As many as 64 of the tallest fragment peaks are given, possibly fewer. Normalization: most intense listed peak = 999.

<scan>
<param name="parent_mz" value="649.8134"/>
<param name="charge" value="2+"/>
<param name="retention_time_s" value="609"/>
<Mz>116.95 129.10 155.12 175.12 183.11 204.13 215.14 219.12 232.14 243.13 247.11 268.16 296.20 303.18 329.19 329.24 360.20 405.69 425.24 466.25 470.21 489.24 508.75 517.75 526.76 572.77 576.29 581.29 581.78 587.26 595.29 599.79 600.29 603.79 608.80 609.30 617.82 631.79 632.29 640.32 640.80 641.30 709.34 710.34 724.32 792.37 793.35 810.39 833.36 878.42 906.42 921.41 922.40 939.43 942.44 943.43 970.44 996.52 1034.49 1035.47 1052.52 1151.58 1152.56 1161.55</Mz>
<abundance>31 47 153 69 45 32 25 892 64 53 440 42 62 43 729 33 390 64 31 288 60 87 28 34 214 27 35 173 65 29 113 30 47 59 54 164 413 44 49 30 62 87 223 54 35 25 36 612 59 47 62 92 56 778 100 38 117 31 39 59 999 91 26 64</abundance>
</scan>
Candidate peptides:
  M[+15.9949]VLETNEHPGR (confidence 99%)
PTMs: oxidation on M1
Precursor mass error: +2.9 ppm
Share of listed intensity explained: 82%
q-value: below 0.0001
From protein: Pyrroline-5-carboxylate reductase (proC, A0A1M6CFV4)
Precursor neutral mass: 1297.612 Da
Stretches of unproven order: none
Assigned peaks:
175.12  y(1)
183.11  b(2)-CH4SO
215.14  internal LE-CO
219.12  a(2)
232.14  y(2)
243.13  internal LE
247.11  b(2)
296.20  b(3)-CH4SO
329.19  y(3)
360.20  b(3)
405.69  y(7)++
466.25  y(4)
470.21  y(8)++
489.24  b(4)
517.75  y(9)-H2O++
526.76  y(9)++
576.29  y(10)++
595.29  y(5)
617.82  precursor-CH4SO++
640.80  precursor-H2O++
641.30  precursor-NH3++
709.34  y(6)
792.37  y(7)-H2O
810.39  y(7)
833.36  b(7)
921.41  y(8)-H2O
922.40  y(8)-NH3
939.43  y(8)
942.44  a(8)
970.44  b(8)
1034.49  y(9)-H2O
1052.52  y(9)
1151.58  y(10)

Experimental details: The sample was taken from Desulfofundulus sp. TPOSR. Sample conditions: strain: TPOSR (DSM 110707); genome: GCF_011393055.1; material: cells; treatment: lactate (20 mM) as electron donor; time: mid-exponential phase. Digested with trypsin. Setup: Orbitrap Exploris 480, HCD.